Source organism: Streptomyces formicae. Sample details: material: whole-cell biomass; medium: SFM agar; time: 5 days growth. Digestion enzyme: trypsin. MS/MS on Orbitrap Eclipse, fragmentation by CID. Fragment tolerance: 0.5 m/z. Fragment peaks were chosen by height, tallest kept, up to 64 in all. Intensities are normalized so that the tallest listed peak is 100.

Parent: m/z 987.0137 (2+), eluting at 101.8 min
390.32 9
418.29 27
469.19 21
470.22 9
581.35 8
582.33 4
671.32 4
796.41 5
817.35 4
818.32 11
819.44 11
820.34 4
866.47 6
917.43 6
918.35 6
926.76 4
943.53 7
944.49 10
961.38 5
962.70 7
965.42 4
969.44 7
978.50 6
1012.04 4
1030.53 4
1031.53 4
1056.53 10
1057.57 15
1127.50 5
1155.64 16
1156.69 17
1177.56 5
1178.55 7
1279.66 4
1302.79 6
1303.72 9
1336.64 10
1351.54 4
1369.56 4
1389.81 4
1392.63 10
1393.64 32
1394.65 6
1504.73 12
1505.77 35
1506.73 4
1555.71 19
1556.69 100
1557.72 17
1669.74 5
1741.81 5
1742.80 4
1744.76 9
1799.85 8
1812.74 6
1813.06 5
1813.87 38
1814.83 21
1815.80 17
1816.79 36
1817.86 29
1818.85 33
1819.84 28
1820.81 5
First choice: (tmtpro)-IYGGTFLVFSDYMR (near certain)
Mods: a TMTpro tag on the N-terminus
Chemical formula: C87[13C]7H138N18[15N]2O24S
Mass error: +2.0 ppm
Bonds covered: 9 of 13
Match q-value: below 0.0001
Species: Streptomyces formicae
Neutral mass: 1972.013 Da
Order not fixed by the main ion series: G3-T5, Y12-R14
Assigned peaks: {"469.19": "y(3)+", "671.32": "y(5)+", "818.32": "y(6)+", "917.43": "y(7)+", "1030.53": "y(8)+", "1177.56": "y(9)+", "1392.63": "y(12)+", "1555.71": "y(13)+", "418.29": "b(1)+", "581.35": "b(2)+", "796.41": "b(5)+", "943.53": "b(6)+", "1056.53": "b(7)+", "1155.64": "b(8)+", "1302.79": "b(9)+", "1389.81": "b(10)+", "1504.73": "b(11)+", "390.32": "a(1)+", "582.33": "b(2)+ isotope"}